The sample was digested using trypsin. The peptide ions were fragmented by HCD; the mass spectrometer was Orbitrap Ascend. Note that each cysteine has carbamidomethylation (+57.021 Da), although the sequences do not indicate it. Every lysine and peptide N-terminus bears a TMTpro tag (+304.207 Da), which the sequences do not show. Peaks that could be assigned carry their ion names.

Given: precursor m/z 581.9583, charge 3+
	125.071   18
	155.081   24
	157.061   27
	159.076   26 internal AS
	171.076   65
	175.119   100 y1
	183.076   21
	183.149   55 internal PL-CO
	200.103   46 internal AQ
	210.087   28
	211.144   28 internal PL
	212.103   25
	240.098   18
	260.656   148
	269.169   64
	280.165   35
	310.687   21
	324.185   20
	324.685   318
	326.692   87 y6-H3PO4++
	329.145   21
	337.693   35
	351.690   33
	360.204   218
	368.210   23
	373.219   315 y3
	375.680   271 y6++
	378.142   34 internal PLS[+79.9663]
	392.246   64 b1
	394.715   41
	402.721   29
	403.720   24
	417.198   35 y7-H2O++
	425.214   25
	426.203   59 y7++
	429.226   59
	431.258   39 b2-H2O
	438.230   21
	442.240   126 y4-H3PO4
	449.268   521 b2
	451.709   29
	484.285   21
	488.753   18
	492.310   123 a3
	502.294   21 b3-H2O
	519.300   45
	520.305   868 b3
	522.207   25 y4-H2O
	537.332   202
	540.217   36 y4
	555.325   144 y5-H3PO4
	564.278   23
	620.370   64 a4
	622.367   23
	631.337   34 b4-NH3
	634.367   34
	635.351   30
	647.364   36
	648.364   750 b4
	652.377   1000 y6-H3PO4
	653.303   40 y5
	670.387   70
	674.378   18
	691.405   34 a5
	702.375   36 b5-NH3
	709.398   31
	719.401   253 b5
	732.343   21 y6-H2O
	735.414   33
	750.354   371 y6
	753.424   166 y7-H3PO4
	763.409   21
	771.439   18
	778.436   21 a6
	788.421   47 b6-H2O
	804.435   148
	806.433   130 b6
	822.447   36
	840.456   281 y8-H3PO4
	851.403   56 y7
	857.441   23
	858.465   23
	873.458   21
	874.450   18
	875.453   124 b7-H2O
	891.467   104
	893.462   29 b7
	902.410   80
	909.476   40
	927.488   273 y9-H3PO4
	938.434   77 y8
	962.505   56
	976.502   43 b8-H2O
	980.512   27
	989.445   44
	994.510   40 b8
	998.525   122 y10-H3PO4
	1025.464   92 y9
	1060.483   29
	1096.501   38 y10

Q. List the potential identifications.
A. SGAQASSTPLS[+79.9663]PTR (0.98)